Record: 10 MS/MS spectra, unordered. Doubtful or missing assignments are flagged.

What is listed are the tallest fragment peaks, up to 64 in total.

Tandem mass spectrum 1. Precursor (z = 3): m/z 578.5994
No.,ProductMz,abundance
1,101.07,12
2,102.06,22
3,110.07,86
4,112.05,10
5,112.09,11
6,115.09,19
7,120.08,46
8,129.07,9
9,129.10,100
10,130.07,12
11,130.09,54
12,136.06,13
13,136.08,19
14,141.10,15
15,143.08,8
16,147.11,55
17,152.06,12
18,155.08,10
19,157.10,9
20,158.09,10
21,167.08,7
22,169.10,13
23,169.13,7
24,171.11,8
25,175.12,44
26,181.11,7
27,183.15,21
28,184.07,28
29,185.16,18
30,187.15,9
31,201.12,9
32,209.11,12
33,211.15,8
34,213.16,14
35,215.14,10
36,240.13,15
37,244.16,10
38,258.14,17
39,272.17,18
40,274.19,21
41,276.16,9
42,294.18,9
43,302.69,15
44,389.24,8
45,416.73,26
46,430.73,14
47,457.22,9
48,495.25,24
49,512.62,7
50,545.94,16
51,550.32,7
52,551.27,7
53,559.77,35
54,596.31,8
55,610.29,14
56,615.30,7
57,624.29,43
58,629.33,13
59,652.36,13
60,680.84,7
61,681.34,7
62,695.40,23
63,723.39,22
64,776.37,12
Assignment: AAS[Phospho]RLGNAHEEELEK [99%]
Identified fragments: 129.10 (y1-H2O), 110.07 (immonium H), 147.11 (y1), 130.09 (y1-NH3), 624.29 (b12-H3PO4^2), 559.77 (b11-H3PO4^2), 495.25 (b10-H3PO4^2), 723.39 (b8-H3PO4), 102.06 (immonium E), 115.09 (a2), 258.14 (y2-H2O), 545.94 (prec-H3PO4^3), 430.73 (b9-H3PO4^2), 652.36 (b7-H3PO4), 130.07 (y2-NH3^2), 776.37 (y6), 112.09 (immonium R-NH3), 276.16 (y2), 457.22 (y7^2), 389.24 (y3), 143.08 (b2), 681.34 (b13-H3PO4^2 isotope), 680.84 (b13-H3PO4^2)

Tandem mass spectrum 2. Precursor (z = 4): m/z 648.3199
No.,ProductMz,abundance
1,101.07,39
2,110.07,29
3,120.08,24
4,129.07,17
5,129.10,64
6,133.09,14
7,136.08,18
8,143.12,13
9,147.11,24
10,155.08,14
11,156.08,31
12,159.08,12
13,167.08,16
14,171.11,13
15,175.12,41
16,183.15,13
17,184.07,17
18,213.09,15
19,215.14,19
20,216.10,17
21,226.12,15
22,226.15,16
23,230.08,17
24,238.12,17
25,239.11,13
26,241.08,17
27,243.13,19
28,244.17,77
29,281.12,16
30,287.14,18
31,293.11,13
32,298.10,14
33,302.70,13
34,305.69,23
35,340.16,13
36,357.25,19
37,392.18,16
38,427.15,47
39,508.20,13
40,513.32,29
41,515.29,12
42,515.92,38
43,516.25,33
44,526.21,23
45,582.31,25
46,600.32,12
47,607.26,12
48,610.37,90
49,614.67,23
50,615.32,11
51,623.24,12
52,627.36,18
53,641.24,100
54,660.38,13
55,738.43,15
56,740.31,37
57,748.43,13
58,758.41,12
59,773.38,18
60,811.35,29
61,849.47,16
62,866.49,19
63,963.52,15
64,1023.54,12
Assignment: TGS[Phospho]PNLGPTHMPQNLVQQPPIQR [65%]; else TGSPNLGPT[Phospho]HMPQNLVQQPPIQR [20%]
These differ only in where the modification sits.
Identified fragments for the leading candidate: 610.37 (y5), 175.12 (y1), 101.07 (immonium Q), 110.07 (immonium H), 513.32 (y4), 305.69 (y5^2), 866.49 (y7), 849.47 (y7-NH3), 738.43 (y6), 159.08 (b2)

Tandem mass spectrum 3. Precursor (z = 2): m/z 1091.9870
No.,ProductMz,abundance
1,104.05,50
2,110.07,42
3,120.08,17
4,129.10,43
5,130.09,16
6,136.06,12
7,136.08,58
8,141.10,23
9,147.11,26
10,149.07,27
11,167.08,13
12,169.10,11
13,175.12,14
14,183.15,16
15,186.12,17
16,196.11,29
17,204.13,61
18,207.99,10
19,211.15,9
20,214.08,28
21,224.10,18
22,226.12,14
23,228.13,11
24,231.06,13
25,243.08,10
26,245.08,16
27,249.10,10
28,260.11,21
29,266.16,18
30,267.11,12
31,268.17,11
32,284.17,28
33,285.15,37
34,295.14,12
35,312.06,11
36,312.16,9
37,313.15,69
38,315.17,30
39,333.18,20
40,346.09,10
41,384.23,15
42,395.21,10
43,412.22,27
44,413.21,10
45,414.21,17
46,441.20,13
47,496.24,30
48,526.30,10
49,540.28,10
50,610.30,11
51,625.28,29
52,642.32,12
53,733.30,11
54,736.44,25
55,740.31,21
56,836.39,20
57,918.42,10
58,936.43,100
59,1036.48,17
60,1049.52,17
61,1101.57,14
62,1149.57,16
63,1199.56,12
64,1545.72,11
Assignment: S[Phospho]GSVVQGNTSHLPVDEYEGK [55%]; else SGS[Phospho]VVQGNTSHLPVDEYEGK [40%]
These differ only in where the modification sits.
Identified fragments for the leading candidate: 936.43 (y8), 313.15 (b4-H3PO4), 204.13 (y2), 136.08 (immonium Y), 129.10 (y1-H2O), 110.07 (immonium H), 285.15 (internal VQG), 496.24 (y4), 315.17 (y3-H2O), 625.28 (y5), 214.08 (b3-H3PO4), 412.22 (b5-H3PO4), 147.11 (y1), 740.31 (y6), 333.18 (y3), 1036.48 (b11-H3PO4), 186.12 (y2-H2O), 1049.52 (y9), 245.08 (internal DE), 183.15 (internal LP-CO), 1149.57 (b12-H3PO4), 130.09 (y1-NH3), 384.23 (internal VVQG), 441.20 (internal PVDE), 1545.72 (y14), 228.13 (internal VQ), 733.30 (internal PVDEYE), 312.06 (b3), 540.28 (b6-H3PO4), 918.42 (y8-H2O), 211.15 (internal LP), 312.16 (internal PVD)

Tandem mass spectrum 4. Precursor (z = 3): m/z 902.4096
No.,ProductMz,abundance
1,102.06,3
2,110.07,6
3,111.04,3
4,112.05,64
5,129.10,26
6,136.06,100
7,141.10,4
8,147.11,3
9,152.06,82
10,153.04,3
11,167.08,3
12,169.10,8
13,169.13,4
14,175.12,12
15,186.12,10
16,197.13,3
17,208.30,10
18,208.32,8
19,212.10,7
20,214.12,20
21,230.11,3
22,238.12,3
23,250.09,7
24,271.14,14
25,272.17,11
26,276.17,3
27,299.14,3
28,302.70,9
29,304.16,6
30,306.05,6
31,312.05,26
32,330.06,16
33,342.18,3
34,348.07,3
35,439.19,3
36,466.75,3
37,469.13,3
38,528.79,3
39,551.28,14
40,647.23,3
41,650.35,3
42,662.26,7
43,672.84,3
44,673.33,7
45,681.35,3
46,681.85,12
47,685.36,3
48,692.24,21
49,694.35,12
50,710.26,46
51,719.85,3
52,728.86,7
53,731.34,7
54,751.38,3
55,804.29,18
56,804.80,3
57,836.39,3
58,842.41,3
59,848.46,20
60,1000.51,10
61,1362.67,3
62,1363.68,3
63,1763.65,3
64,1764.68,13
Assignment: TKDGAEIETSTPGGSGTST[Phospho]PTVTSSTR [25%]; else TKDGAEIETSTPGGSGTS[Phospho]TPTVTSSTR [15%]; else TKDGAEIETST[Phospho]PGGSGTSTPTVTSSTR [5%]; else TKDGAEIETSTPGGSGT[Phospho]STPTVTSSTR [5%]; else something unlisted [50%]
These differ only in where the modification sits.
Identified fragments for the leading candidate: 848.46 (y8), 551.28 (y5), 175.12 (y1), 650.35 (y6), 102.06 (immonium E), 751.38 (y7), 276.17 (y2)

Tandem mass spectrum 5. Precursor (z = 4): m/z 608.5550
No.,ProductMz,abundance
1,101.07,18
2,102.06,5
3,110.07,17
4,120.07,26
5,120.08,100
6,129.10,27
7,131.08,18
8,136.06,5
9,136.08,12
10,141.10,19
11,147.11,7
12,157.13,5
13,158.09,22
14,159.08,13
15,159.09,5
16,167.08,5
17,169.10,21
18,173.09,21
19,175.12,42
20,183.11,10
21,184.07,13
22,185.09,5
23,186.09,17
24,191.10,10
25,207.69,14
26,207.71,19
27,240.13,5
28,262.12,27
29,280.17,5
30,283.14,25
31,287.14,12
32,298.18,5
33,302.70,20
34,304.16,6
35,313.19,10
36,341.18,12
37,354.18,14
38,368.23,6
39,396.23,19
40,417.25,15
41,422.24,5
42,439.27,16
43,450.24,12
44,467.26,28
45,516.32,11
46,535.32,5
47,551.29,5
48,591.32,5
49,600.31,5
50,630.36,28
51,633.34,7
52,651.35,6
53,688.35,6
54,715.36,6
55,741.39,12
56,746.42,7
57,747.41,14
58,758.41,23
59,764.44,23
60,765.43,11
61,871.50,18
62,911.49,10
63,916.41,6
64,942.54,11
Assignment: SAS[Phospho]IAQVHDTATQVALQNVIER [30%]; else SASIAQVHDT[Phospho]ATQVALQNVIER [30%]; else SASIAQVHDTAT[Phospho]QVALQNVIER [25%]; else something unlisted [15%]
These differ only in where the modification sits.
Identified fragments for the leading candidate: 175.12 (y1), 630.36 (y5), 758.41 (y6), 158.09 (y1-NH3), 101.07 (immonium Q), 871.50 (y7), 131.08 (a2), 110.07 (immonium H), 417.25 (y3), 159.08 (b2), 287.14 (y2-NH3), 341.18 (b4-H3PO4), 741.39 (y6-NH3), 942.54 (y8), 516.32 (y4), 313.19 (internal IAQ), 304.16 (y2), 102.06 (immonium E)

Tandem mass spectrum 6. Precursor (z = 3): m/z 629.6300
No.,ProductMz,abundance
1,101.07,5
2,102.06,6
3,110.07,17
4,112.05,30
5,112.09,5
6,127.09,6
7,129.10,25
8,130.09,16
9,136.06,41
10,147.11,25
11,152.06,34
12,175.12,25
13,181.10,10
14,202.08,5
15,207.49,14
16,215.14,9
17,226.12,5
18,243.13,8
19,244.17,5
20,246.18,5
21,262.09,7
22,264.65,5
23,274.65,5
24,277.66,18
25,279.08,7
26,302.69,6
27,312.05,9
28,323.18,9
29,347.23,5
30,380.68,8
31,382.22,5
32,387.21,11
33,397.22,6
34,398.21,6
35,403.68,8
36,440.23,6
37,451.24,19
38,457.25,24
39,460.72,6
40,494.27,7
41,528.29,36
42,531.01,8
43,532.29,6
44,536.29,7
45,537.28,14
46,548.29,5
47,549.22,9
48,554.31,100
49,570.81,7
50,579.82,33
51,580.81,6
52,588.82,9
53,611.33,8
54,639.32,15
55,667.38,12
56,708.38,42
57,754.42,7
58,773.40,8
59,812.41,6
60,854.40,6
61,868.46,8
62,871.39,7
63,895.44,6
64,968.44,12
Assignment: IESTHSAQNLPT[Phospho]PGAQR [99%]
Identified fragments: 708.38 (y7-H3PO4), 528.29 (y5), 175.12 (y1), 110.07 (immonium H), 968.44 (b9), 215.14 (a2), 243.13 (b2), 611.33 (y6-H3PO4), 403.68 (y7^2), 532.29 (y10-H3PO4^2), 102.06 (immonium E), 854.40 (b8), 112.09 (immonium R-NH3), 101.07 (immonium Q), 226.12 (internal PGA), 264.65 (y5^2)

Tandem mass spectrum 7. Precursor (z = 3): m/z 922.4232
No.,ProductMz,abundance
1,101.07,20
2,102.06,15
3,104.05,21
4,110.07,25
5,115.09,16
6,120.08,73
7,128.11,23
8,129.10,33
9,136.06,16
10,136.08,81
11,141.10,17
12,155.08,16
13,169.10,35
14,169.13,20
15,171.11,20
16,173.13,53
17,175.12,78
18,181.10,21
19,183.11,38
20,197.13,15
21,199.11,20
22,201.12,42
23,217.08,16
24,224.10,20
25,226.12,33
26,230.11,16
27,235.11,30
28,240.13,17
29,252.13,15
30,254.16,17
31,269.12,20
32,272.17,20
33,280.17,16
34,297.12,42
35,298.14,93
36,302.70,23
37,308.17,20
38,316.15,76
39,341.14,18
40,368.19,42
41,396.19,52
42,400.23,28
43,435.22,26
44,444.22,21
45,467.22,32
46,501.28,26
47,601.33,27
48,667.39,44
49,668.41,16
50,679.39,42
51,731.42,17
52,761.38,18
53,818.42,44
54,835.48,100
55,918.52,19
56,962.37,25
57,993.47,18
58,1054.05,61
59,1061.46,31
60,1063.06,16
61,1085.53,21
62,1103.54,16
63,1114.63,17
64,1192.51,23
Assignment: VTDFPTEDDRPS[Phospho]LPVT[Phospho]PAPIQGPR [60%]; else VTDFPT[Phospho]EDDRPSLPVT[Phospho]PAPIQGPR [25%]; else something unlisted [15%]
These differ only in where the modification sits.
Identified fragments for the leading candidate: 835.48 (y8), 298.14 (b3-H2O), 175.12 (y1), 316.15 (b3), 120.08 (immonium F), 173.13 (a2), 667.39 (y6), 201.12 (b2), 183.11 (b2-H2O), 101.07 (immonium Q), 272.17 (y2), 918.52 (y9-H3PO4), 1114.63 (y11-H3PO4), 254.16 (y2-H2O), 102.06 (immonium E)

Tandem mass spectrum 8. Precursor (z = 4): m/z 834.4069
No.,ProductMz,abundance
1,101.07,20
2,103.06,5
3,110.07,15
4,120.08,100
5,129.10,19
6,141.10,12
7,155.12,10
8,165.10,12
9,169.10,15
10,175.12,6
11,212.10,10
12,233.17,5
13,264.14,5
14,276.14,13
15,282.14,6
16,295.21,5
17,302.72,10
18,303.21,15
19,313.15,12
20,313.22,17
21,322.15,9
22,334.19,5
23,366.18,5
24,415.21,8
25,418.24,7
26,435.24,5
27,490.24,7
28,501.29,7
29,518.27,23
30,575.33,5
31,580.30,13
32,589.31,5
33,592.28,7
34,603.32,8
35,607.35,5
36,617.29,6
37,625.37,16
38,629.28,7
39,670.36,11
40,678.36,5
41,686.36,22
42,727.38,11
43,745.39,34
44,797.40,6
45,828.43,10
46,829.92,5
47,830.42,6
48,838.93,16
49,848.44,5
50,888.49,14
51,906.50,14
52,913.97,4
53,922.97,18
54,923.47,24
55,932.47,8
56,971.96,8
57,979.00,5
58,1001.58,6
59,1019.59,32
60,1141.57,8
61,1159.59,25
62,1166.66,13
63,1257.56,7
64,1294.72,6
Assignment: KLAPNTPPSLFQPAPSHIT[Phospho]PPHT[Phospho]PTEDRK [65%]; else KLAPNTPPSLFQPAPS[Phospho]HITPPHT[Phospho]PTEDRK [20%]
These differ only in where the modification sits.
Identified fragments for the leading candidate: 120.08 (immonium F), 745.39 (y6), 1019.59 (b10), 1159.59 (y10-H3PO4), 101.07 (immonium Q), 129.10 (y1-H2O), 313.22 (b3), 625.37 (b6), 169.10 (internal AP), 110.07 (immonium H), 303.21 (y2), 906.50 (b9), 888.49 (b9-H2O), 276.14 (internal FQ), 580.30 (y10-H3PO4^2), 1166.66 (b11), 141.10 (internal AP-CO), 313.15 (internal PNT), 670.36 (internal PPSLFQ), 727.38 (y6-H2O), 212.10 (internal PN), 828.43 (y7-H3PO4), 322.15 (internal PSH), 603.32 (internal PAPSHI), 971.96 (y17-H3PO4^2), 418.24 (y3), 629.28 (y10^2), 1257.56 (y10), 501.29 (b10-H2O^2), 490.24 (internal PAPSH), 1294.72 (b12), 282.14 (internal PPS), 1001.58 (b10-H2O), 295.21 (b3-H2O), 264.14 (internal PPS-H2O), 607.35 (b6-H2O), 435.24 (internal PSHI)

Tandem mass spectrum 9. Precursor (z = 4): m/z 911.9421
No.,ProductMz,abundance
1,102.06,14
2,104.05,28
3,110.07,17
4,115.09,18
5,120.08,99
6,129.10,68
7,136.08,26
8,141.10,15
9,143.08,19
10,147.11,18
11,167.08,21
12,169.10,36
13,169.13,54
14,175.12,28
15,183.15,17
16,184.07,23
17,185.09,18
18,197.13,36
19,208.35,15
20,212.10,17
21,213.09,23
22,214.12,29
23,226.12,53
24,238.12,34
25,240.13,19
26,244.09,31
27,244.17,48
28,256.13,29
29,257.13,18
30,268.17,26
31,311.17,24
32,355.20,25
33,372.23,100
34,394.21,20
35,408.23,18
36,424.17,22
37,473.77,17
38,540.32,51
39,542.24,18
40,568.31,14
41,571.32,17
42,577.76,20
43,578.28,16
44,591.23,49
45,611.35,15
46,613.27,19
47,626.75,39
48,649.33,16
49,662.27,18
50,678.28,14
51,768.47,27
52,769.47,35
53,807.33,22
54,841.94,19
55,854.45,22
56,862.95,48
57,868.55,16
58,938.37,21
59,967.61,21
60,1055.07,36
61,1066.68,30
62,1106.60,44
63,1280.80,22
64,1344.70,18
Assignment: KAS[Phospho]PDVEMADGAAAAAPVANAAAAVTHPQAQAAPAPQK [90%]
Identified fragments: 372.23 (y3), 129.10 (y1-H2O), 540.32 (y5), 591.23 (b11^2), 1106.60 (y11), 626.75 (b12^2), 1055.07 (y22^2), 244.09 (internal ADG), 214.12 (internal AAA), 104.05 (immonium M), 268.17 (internal APV), 355.20 (y3-NH3), 311.17 (internal AAAP), 184.07 (b3^2), 807.33 (b7), 938.37 (b8), 394.21 (internal PAPQ), 577.76 (b12-H3PO4^2), 240.13 (internal AAP), 662.27 (b13^2), 1344.70 (y13), 147.11 (y1), 542.24 (b11-H3PO4^2), 110.07 (immonium H), 611.35 (y6), 102.06 (immonium E), 678.28 (b6)

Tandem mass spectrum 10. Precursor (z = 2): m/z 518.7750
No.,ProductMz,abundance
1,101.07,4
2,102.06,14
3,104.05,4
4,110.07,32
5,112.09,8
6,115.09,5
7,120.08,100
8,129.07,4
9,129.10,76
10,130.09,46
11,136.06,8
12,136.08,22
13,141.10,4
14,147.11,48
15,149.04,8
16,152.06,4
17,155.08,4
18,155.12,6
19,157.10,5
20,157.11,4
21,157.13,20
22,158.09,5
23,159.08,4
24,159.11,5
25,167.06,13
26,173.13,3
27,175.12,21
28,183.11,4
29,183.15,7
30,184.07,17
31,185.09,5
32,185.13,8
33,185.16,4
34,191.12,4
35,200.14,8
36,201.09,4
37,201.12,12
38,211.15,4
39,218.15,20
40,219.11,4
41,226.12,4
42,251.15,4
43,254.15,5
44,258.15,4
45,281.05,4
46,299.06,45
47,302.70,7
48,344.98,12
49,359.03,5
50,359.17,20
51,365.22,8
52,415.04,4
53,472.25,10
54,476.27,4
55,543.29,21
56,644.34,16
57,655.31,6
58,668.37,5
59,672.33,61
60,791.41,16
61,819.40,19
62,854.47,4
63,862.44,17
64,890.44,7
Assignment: RSDIAEFAK [99%]
Identified fragments: 120.08 (immonium F), 129.10 (y1-H2O), 672.33 (b6), 147.11 (y1), 130.09 (y1-NH3), 543.29 (b5), 218.15 (y2), 359.17 (b3), 157.13 (internal IA-CO), 819.40 (b7), 862.44 (a8), 644.34 (a6), 791.41 (a7), 102.06 (immonium E), 201.12 (y2-NH3), 472.25 (b4), 185.13 (internal IA), 200.14 (y2-H2O), 365.22 (y3), 112.09 (immonium R-NH3), 890.44 (b8), 655.31 (b6-NH3), 201.09 (internal AE), 219.11 (internal FA), 191.12 (internal FA-CO)

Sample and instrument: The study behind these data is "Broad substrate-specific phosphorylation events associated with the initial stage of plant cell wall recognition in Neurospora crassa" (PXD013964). Origin (species): Neurospora crassa. The digestion used trypsin. The instrument in this experiment was Q Exactive.